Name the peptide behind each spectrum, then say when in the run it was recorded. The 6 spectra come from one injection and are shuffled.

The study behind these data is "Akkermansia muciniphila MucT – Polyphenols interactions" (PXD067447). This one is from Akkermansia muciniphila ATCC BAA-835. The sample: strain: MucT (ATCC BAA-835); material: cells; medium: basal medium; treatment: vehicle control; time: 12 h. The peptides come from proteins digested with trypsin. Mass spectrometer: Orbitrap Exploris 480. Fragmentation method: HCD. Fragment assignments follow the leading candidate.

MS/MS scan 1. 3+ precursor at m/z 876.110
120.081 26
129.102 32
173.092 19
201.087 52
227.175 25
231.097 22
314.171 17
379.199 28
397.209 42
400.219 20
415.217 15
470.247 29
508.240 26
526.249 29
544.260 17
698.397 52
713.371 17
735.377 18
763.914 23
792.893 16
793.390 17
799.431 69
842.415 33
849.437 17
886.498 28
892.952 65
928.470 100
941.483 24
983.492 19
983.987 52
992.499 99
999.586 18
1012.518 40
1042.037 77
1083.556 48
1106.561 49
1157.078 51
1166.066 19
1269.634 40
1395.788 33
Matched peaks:
470.247 → y(4)
713.371 → y(6) +KD
941.483 → y(8) +VE
1012.518 → y(9) +A
1083.556 → y(10) +A
1269.634 → y(11) +W
735.377 → y(13)++ +SL
792.893 → y(14)++ +D
849.437 → y(15)++ +L
892.952 → y(16)++ +S
928.470 → y(17)++ +A
992.499 → y(18)++ +Q
1042.037 → y(19)++ +V
1106.561 → y(20)++ +E
1157.078 → y(21)++ +T
201.087 → b(2) +EA
314.171 → b(3) +L
415.217 → b(4) +T
544.260 → b(5) +E
983.492 → y(18)-H2O++
983.987 → y(18)-NH3++
397.209 → b(4)-H2O
526.249 → b(5)-H2O
173.092 → a(2)
231.097 → int(TE)
400.219 → int(QASL)
793.390 → y(14)++ isotope
Rank 1: EALTEVQASLDSLWAAVEKDAHSR (confidence 0.99)
Retention time: 52.7 min

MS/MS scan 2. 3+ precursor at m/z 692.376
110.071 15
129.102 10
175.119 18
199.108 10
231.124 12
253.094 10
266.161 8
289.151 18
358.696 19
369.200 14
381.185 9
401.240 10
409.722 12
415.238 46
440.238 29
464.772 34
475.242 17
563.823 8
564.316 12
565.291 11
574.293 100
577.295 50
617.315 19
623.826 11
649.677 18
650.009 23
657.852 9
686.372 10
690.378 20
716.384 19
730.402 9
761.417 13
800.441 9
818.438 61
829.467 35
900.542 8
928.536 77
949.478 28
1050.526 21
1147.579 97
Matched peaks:
175.119 → y(1) +R
369.200 → y(3) +GH
440.238 → y(4) +A
577.295 → y(5) +H
289.151 → y(5)++
690.378 → y(6) +L
761.417 → y(7) +A
818.438 → y(8) +G
409.722 → y(8)++
949.478 → y(9) +M
475.242 → y(9)++
1050.526 → y(10) +T
1147.579 → y(11) +P
574.293 → y(11)++
623.826 → y(12)++ +V
649.677 → y(18)+++
266.161 → b(2) +KH
381.185 → b(3) +D
617.315 → b(5) +HV
716.384 → b(6) +V
358.696 → b(6)++
829.467 → b(7) +L
415.238 → b(7)++
928.536 → b(8) +V
464.772 → b(8)++
563.823 → b(10)++ +PT
657.852 → b(12)++ +MG
565.291 → y(11)-H2O++
900.542 → a(8)
686.372 → parent-H2O+++
199.108 → int(PT)
253.094 → int(HD)
110.071 → immonium H
650.009 → y(18)+++ isotope
Rank 1: KHDHVVLVPTMGALHAGHR (confidence 0.99)
Retention time: 16.4 min

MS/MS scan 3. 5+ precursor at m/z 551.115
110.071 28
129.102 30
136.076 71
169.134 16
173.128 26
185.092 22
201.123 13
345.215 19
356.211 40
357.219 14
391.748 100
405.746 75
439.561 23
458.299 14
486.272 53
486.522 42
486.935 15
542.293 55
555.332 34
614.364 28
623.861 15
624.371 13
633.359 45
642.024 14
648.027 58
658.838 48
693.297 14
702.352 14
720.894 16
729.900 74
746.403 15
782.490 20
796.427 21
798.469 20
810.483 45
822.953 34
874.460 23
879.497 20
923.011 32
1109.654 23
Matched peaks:
345.215 → y(3) +PTK
458.299 → y(4) +L
798.469 → y(7) +PKD
1109.654 → y(10) +PLT
555.332 → y(10)++
623.861 → y(11)++ +H
729.900 → y(13)++ +PD
486.935 → y(13)+++
822.953 → y(15)++ +SV
879.497 → y(16)++ +L
923.011 → y(17)++ +S
648.027 → y(18)+++ +P
201.123 → b(2) +SI
357.219 → b(3) +R
614.364 → b(5) +KE
356.211 → b(6)++ +P
810.483 → b(7) +V
405.746 → b(7)++
129.102 → y(1)-H2O
720.894 → y(13)-H2O++
173.128 → a(2)
782.490 → a(7)
185.092 → int(PS)
110.071 → immonium H
Rank 1: SIRKEPVPSLSVPDHPLTPKDLPTK (confidence 0.99)
Retention time: 23.9 min

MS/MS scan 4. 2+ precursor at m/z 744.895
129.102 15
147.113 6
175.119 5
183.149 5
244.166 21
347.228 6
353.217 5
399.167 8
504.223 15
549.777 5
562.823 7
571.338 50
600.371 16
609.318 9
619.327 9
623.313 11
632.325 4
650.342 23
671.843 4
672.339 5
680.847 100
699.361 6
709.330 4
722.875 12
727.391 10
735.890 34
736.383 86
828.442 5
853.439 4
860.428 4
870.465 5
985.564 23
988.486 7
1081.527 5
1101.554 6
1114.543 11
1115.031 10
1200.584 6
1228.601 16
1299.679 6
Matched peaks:
147.113 → y(1) +K
244.166 → y(2) +P
619.327 → y(5) +PMF
985.564 → y(8) +PLR
571.338 → y(9)++ +R
504.223 → b(4)
870.465 → b(7) +PLR
549.777 → b(9)++ +PM
623.313 → b(10)++ +F
671.843 → b(11)++ +P
129.102 → y(1)-H2O
562.823 → y(9)-NH3++
853.439 → b(7)-NH3
1081.527 → b(9)-NH3
1228.601 → b(10)-NH3
735.890 → parent-H2O++
736.383 → parent-NH3++
672.339 → b(11)++ isotope
Rank 1: MTDRPLRPMFPK (confidence 0.99)
Retention time: 19.6 min

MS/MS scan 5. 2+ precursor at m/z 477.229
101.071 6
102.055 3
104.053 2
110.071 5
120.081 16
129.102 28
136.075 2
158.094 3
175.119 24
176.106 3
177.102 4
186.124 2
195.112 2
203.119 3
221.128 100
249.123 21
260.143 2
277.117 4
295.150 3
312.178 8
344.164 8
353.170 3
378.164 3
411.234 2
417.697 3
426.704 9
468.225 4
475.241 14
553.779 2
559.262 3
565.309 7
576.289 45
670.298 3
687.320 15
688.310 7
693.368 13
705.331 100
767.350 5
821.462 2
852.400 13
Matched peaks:
175.119 → y(1) +R
312.178 → y(2) +H
475.241 → y(3) +Y
576.289 → y(4) +T
705.331 → y(5) +E
353.170 → y(5)++
852.400 → y(6) +F
426.704 → y(6)++
249.123 → b(2) +TF
378.164 → b(3) +E
158.094 → y(1)-NH3
295.150 → y(2)-NH3
559.262 → y(4)-NH3
687.320 → y(5)-H2O
688.310 → y(5)-NH3
344.164 → y(5)-H2O++
417.697 → y(6)-H2O++
221.128 → a(2)
468.225 → parent-H2O++
277.117 → int(FE)
102.055 → immonium E
110.071 → immonium H
120.081 → immonium F
136.075 → immonium Y
Rank 1: TFETYHR (confidence 0.99)
Retention time: 10.6 min

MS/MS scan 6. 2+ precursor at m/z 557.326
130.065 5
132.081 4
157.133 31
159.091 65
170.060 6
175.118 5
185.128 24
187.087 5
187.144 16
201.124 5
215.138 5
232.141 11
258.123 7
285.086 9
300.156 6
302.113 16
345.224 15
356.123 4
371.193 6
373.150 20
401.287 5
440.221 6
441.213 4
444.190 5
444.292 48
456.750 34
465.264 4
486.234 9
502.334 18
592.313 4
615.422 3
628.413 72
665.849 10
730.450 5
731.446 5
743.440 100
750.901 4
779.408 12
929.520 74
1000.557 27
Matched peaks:
175.118 → y(1) +R
232.141 → y(2) +G
345.224 → y(3) +L
444.292 → y(4) +V
628.413 → y(6) +AI
743.440 → y(7) +D
929.520 → y(8) +W
465.264 → y(8)++
1000.557 → y(9) +A
185.128 → b(2) +LA
486.234 → b(4) +WD
456.750 → y(8)-NH3++
157.133 → a(2)
258.123 → int(AW)
300.156 → int(DAI)
302.113 → int(WD)
373.150 → int(AWD)
444.190 → int(AWDA)
159.091 → immonium W
Rank 1: LAWDAIVLGR (confidence 0.99)
Likely also present: TIDELKKLNLPAGVDITIRI, charge 4, m/z 556.33; its peaks: b(2) 215.138, y(3) 401.287, y(4) 502.334, y(5) 615.422, y(6) 730.450
Retention time: 39.7 min